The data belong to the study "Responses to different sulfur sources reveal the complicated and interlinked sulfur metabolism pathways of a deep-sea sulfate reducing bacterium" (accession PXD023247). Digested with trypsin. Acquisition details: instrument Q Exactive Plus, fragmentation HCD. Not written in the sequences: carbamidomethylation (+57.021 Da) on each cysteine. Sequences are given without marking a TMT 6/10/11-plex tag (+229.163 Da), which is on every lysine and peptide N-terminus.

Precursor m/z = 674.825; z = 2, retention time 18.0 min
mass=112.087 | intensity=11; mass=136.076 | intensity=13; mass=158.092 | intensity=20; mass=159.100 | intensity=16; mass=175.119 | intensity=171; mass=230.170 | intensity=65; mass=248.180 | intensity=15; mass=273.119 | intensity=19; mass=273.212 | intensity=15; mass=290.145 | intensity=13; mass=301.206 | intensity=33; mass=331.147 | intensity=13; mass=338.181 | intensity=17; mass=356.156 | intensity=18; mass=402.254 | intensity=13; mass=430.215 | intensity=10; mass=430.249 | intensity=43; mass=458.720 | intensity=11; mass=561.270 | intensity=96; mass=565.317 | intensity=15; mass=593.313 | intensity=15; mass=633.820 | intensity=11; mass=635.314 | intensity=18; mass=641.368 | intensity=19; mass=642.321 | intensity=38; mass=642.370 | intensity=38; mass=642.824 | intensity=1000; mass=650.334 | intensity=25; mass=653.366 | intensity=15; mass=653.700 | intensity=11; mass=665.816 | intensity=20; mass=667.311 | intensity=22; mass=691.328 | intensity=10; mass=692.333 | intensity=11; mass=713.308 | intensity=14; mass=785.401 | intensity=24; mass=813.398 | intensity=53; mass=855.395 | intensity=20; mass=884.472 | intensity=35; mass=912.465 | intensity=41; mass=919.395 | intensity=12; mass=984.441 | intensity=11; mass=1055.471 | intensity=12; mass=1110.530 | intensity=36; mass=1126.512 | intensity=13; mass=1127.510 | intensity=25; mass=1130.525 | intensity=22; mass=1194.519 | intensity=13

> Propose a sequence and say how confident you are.
AEYGYVM[Oxidation]DR (confidence 99%)

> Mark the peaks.
175.119 y1; 290.145 y2; 919.395 y7; 301.206 b1; 430.249 b2; 593.313 b3; 650.334 b4; 813.398 b5; 912.465 b6; 158.092 y1-NH3; 273.119 y2-NH3; 635.314 y5-CH4SO; 692.333 y6-CH4SO; 855.395 y7-CH4SO; 984.441 y8-CH4SO; 1110.530 b8-CH4SO; 273.212 a1; 402.254 a2; 565.317 a3; 785.401 a5; 884.472 a6; 642.824 precursor-CH4SO 2+; 665.816 precursor-H2O 2+; 112.087 immonium R-NH3; 136.076 immonium Y; 230.170 intact tag

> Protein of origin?
Type I-C CRISPR-associated protein Cas8c/Csd1 (cas8c, A0ABX6NI11), residues 560 to 568.

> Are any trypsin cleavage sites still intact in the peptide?
The peptide contains none.